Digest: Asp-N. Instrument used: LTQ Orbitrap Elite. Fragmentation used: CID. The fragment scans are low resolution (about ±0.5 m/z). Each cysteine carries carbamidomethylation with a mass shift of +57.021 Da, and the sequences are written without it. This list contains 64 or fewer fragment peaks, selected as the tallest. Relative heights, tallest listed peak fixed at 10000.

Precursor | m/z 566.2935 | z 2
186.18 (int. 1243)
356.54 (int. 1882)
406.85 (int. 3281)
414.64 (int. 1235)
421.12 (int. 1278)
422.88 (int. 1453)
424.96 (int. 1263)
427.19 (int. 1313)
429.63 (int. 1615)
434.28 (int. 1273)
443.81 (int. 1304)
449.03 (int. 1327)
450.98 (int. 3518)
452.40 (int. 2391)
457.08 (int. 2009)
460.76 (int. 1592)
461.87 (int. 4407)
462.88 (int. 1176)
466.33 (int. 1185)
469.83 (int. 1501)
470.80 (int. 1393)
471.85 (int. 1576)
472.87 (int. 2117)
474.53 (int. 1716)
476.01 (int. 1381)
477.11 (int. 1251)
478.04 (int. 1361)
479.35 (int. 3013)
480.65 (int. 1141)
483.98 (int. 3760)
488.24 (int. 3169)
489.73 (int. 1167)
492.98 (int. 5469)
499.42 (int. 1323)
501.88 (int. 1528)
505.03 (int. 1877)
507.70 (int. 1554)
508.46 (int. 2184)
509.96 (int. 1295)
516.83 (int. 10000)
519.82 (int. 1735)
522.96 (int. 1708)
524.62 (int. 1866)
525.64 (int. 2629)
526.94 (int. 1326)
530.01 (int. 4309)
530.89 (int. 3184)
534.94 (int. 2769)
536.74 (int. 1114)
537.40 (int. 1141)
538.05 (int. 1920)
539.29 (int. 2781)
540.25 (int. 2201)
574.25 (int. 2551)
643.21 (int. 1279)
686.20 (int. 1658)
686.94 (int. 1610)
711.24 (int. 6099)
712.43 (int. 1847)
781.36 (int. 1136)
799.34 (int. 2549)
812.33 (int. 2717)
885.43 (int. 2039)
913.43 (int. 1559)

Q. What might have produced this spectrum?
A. {"VGYTHKINAE": 0.99}

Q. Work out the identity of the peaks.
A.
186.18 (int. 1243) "none"
356.54 (int. 1882) "none"
406.85 (int. 3281) "y7²⁺"
414.64 (int. 1235) "none"
421.12 (int. 1278) "b4"
422.88 (int. 1453) "none"
424.96 (int. 1263) "none"
427.19 (int. 1313) "none"
429.63 (int. 1615) "none"
434.28 (int. 1273) "none"
443.81 (int. 1304) "none"
449.03 (int. 1327) "none"
450.98 (int. 3518) "none"
452.40 (int. 2391) "none"
457.08 (int. 2009) "none"
460.76 (int. 1592) "none"
461.87 (int. 4407) "none"
462.88 (int. 1176) "none"
466.33 (int. 1185) "none"
469.83 (int. 1501) "none"
470.80 (int. 1393) "none"
471.85 (int. 1576) "none"
472.87 (int. 2117) "none"
474.53 (int. 1716) "none"
476.01 (int. 1381) "none"
477.11 (int. 1251) "none"
478.04 (int. 1361) "none"
479.35 (int. 3013) "none"
480.65 (int. 1141) "none"
483.98 (int. 3760) "none"
488.24 (int. 3169) "y8²⁺"
489.73 (int. 1167) "none"
492.98 (int. 5469) "b9²⁺"
499.42 (int. 1323) "none"
501.88 (int. 1528) "none"
505.03 (int. 1877) "none"
507.70 (int. 1554) "none"
508.46 (int. 2184) "none"
509.96 (int. 1295) "none"
516.83 (int. 10000) "y9²⁺"
519.82 (int. 1735) "none"
522.96 (int. 1708) "none"
524.62 (int. 1866) "none"
525.64 (int. 2629) "none"
526.94 (int. 1326) "none"
530.01 (int. 4309) "none"
530.89 (int. 3184) "none"
534.94 (int. 2769) "none"
536.74 (int. 1114) "none"
537.40 (int. 1141) "none"
538.05 (int. 1920) "none"
539.29 (int. 2781) "none"
540.25 (int. 2201) "none"
574.25 (int. 2551) "y5"
643.21 (int. 1279) "none"
686.20 (int. 1658) "b6"
686.94 (int. 1610) "none"
711.24 (int. 6099) "y6"
712.43 (int. 1847) "y6 iso1"
781.36 (int. 1136) "b7-H2O"
799.34 (int. 2549) "b7"
812.33 (int. 2717) "y7"
885.43 (int. 2039) "none"
913.43 (int. 1559) "b8"

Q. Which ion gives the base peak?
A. You are looking at y9²⁺ at m/z 516.83, which corresponds to the last 9 residues (GYTHKINAE), charge 2+.

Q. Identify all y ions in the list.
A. y5, y6, y7, y8 and y9.